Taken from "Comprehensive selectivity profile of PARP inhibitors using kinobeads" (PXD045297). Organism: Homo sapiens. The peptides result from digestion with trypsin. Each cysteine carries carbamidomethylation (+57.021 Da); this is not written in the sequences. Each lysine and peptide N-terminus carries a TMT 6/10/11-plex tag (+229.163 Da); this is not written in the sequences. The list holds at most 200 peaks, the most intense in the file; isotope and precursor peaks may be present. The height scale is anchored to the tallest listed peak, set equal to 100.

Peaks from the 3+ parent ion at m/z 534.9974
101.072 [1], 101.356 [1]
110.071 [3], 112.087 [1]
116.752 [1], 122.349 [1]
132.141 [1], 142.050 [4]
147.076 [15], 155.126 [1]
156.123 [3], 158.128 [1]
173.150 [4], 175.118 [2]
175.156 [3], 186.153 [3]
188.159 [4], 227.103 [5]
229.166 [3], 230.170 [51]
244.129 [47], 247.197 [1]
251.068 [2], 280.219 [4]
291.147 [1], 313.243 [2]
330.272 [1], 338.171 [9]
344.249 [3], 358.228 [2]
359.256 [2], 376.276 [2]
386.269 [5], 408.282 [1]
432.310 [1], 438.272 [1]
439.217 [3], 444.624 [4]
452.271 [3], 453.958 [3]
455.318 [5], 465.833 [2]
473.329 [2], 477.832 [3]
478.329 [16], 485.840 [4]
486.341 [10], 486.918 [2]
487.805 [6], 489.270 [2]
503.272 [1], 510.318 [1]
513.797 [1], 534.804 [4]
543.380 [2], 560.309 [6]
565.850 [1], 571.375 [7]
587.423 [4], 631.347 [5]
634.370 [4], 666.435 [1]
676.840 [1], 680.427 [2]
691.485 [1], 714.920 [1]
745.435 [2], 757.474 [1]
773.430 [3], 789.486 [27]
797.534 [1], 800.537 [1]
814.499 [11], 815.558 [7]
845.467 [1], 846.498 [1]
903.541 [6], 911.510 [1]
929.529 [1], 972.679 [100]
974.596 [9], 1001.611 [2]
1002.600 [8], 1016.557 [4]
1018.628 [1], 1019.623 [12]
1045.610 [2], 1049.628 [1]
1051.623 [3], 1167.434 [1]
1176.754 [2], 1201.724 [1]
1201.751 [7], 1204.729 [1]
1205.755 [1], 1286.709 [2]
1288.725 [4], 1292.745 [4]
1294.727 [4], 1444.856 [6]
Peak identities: 147.076 (y1), 244.129 (y2), 757.474 (y5), 814.499 (y6), 929.529 (y7), 1016.557 (y8), 587.423 (b1), 789.486 (b3), 846.498 (b4), 903.541 (b5), 452.271 (b5²⁺), 1002.600 (b6), 680.427 (b7²⁺), 227.103 (y2-NH3), 911.510 (y7-H2O), 974.596 (a6), 571.375 (int GGVK), 101.072 (Q immonium), 230.170 (tag ion)
Peptide candidates: {"KSDGGVKPQ": "firm"}
Mods: only the fixed ones
Calculated monoisotopic mass: 1601.9709 Da
Explained intensity: 38%
From protein: Isoform 9 of Calcium/calmodulin-dependent protein kinase type II subunit gamma (CAMK2G, Q13555-9)
Protein positions: 324-332
Order not shown by the fragments: none